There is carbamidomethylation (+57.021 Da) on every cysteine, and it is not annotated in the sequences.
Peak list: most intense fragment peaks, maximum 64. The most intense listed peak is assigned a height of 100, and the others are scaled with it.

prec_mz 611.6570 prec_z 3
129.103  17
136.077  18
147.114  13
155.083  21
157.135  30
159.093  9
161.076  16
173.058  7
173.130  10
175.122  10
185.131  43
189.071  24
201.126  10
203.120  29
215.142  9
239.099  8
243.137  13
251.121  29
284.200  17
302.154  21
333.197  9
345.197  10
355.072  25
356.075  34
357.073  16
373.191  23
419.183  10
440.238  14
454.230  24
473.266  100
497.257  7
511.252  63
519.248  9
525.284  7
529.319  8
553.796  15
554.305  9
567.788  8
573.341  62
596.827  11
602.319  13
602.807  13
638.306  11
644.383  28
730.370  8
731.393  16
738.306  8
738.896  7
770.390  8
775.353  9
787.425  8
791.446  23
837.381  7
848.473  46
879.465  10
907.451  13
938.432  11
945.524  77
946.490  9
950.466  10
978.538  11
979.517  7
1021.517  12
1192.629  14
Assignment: GMAPNGLPNHIMAPVWK (strong)
Modified residues: none
Chemical formula: C83H129N23O20S2
Cleavages seen: 8 of 16
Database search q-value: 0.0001
Source protein: General transcription factor 3C polypeptide 2 (GTF3C2, Q8WUA4)
Location: 293-309
Species: Homo sapiens
Stretches of unproven order: G1-M2, N5-L7, P8-I11, M12-A13, P14-V15
Peaks accounted for: y1+ 147.114; y2+ 333.197; y4+ 529.319; y6+ 731.393; y10+ 1192.629; y10++ 596.827; y13++ 738.896; y14++ 787.425; y14+++ 525.284; b2+ 189.071; y1-H2O+ 129.103; y13-NH3++ 730.370; a2+ 161.076; immonium W 159.093

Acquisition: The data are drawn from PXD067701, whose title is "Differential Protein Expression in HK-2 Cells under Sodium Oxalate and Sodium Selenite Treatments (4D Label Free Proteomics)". Derived from Homo sapiens. Urea lysis, FASP trypsin digestion; nanoLC (EASY nLC 1200, 30 cm C18, 150 min gradient) on Q Exactive HF-X, data-dependent acquisition, HCD top 60. Recorded for this sample: strain: HK-2; material: cells. Proteolysis: trypsin. Fragment ions were generated by HCD.